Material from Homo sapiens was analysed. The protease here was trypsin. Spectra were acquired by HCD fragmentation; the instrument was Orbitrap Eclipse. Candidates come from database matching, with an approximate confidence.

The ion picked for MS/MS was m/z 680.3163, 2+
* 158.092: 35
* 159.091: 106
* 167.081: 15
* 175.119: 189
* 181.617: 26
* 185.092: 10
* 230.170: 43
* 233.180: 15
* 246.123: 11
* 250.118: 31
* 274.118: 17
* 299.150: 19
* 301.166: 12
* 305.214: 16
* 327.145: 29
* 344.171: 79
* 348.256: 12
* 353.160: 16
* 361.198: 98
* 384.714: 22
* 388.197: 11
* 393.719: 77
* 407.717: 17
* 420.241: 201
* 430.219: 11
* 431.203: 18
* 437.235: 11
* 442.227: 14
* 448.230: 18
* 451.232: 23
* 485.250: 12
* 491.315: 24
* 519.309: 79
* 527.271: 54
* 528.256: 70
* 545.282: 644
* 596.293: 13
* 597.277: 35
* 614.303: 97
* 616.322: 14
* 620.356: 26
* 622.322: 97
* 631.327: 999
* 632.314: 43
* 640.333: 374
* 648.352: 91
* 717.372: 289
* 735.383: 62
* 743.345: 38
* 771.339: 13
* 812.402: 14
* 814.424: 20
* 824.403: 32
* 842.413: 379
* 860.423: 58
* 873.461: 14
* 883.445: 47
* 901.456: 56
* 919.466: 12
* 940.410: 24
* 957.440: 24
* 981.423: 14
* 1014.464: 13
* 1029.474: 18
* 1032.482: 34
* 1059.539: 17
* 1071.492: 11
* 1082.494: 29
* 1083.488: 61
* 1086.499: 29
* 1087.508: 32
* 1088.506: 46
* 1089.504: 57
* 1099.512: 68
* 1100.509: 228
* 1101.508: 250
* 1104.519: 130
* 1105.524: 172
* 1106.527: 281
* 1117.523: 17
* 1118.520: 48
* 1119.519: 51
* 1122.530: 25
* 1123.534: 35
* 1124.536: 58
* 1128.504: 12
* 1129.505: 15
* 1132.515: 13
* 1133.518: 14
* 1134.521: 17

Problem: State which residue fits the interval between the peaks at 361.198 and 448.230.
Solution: gap=87.032; residue=serine (S); residue mass=87.032

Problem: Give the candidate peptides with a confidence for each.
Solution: (+304.21)-DVES(+79.97)PSWR
Conf.: 0.99

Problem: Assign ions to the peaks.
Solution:
mz,ion
158.092,y1-NH3
159.091,immonium W
167.081,int(PS-H2O)
175.119,y1
185.092,int(PS)
246.123,int(SW-CO)
274.118,int(SW)
305.214,tag ion
344.171,y2-NH3
361.198,y2
420.241,b1
430.219,y3-H2O
431.203,y3-NH3
448.230,y3
491.315,a2
519.309,b2
527.271,y4-H2O
528.256,y4-NH3
545.282,y4
614.303,y5-H3PO4
620.356,a3
631.327,prec-H3PO4(2+)
648.352,b3
717.372,b4-H3PO4
743.345,y6-H3PO4
814.424,b5-H3PO4
842.413,y7-H3PO4
901.456,b6-H3PO4
981.423,b6-H2O

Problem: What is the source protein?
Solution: Unconventional myosin-Ic (MYO1C, O00159), residues 405 to 412.

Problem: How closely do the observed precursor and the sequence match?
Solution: Using the theoretical m/z of 680.3169, one obtains an error of -0.9 ppm.

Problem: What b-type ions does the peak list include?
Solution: b1, b2 and b3.

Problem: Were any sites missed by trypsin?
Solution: None were missed.